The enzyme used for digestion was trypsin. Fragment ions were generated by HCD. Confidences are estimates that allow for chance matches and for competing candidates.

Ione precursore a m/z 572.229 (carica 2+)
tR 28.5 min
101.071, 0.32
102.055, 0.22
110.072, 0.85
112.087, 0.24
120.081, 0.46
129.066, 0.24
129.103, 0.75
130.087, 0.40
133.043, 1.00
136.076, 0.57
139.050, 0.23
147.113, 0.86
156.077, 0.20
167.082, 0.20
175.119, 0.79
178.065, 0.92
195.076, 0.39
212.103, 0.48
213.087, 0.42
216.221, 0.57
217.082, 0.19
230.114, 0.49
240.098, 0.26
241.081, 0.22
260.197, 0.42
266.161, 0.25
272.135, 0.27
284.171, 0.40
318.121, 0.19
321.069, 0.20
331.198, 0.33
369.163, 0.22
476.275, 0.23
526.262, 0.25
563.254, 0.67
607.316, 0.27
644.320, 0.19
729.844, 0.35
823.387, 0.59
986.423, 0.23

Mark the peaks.
imm E at 102.055 | y1-H2O at 129.103 | y1-NH3 at 130.087 | a1 at 133.043 | y1 at 147.113 | y2 at 260.197 | b2 at 321.069 | y4 at 476.275 | y5 at 607.316 | y7 at 823.387

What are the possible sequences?
C(+57.02)C(+57.02)SEMSELK
Match confidence: 0.99
Other contenders: nothing close

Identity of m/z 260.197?
m/z 260.197 is identified as y2, representing the last 2 residues (LK), charge 1+.